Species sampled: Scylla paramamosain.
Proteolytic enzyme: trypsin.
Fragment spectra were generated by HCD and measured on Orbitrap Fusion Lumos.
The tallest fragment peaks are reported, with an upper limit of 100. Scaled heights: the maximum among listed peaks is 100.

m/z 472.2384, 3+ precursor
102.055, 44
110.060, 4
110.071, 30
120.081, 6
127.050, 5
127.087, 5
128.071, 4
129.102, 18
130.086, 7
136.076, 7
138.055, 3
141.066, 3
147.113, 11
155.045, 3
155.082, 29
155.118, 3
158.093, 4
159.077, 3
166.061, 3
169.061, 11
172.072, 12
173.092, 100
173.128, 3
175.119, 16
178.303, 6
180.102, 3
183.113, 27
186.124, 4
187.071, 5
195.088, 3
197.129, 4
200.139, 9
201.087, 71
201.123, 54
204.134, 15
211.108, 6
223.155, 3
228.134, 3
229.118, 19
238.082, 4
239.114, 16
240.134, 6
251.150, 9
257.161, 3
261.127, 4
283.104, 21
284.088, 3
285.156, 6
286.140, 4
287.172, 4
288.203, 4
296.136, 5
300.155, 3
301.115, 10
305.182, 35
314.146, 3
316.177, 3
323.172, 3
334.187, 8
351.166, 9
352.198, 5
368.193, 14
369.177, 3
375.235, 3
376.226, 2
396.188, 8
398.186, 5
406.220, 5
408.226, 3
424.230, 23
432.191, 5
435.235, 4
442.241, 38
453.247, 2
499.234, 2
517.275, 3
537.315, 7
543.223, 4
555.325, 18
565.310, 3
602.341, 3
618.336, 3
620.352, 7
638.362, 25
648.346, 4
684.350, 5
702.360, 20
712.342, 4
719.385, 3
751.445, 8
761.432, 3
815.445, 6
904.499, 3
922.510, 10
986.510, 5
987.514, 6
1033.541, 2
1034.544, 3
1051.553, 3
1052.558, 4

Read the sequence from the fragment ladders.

Precursor m/z = 472.2384, charge = 3+, neutral mass = 1413.693 Da.

Reading the y ions from the C-terminus, with water plus a proton (19.018) as the start:
y1 147.113: +128.095 = K
y2 204.134: +57.021 = G
y3 305.182: +101.048 = T
y4 442.241: +137.059 = H
y5 555.325: +113.084 = L/I
y6 702.360: +147.035 = M(+15.99)
y7 815.445: +113.085 = L/I
y9 986.510: +171.065 = a gap consistent with G + N
From the end of the y ladder to the whole peptide (MH+): 428.19 = an open gap

With a proton (1.007) as the starting point, the b ladder from the N-terminus reads:
b2 201.087: +200.080 = a gap consistent with A + E, or C + P
b3 300.155: +99.068 = V

Across the two ladders, b 300.155 to the complement of y 986.510: 129.04 = E

Combined: [gap 200.080]VE[gap 171.065]LM[Oxidation]LHTGK. These steps give only the mass of each gap. Mass does not tell L from I, so L stands for either.

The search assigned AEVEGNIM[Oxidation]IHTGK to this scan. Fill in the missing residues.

- AE: calculated 200.080, observed 200.080
- GN: calculated 171.064, observed 171.065
Its calculated mass is 1413.692 Da, and the precursor gives 1413.693.

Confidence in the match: 99%
Fragment matches: [(147.113, "y1"), (204.134, "y2"), (305.182, "y3"), (442.241, "y4"), (555.325, "y5"), (702.360, "y6"), (815.445, "y7"), (408.226, "y7++"), (986.510, "y9"), (201.087, "b2"), (300.155, "b3"), (129.102, "y1-H2O"), (130.086, "y1-NH3"), (186.124, "y2-H2O"), (287.172, "y3-H2O"), (424.230, "y4-H2O"), (537.315, "y5-H2O"), (638.362, "y6-CH4SO"), (684.350, "y6-H2O"), (751.445, "y7-CH4SO"), (376.226, "y7-CH4SO++"), (922.510, "y9-CH4SO"), (1051.553, "y10-CH4SO"), (173.092, "a2"), (283.104, "internal EGN-H2O"), (285.156, "internal GNI"), (286.140, "internal VEG"), (296.136, "internal HTG"), (301.115, "internal EGN"), (334.187, "internal IHT-H2O"), (352.198, "internal IHT"), (398.186, "internal M[Oxidation]IH"), (432.191, "internal GNIM[Oxidation]"), (499.234, "internal M[Oxidation]IHT"), (102.055, "imm(E)"), (110.071, "imm(H)"), (987.514, "y9 isotope"), (1052.558, "y10-CH4SO isotope")]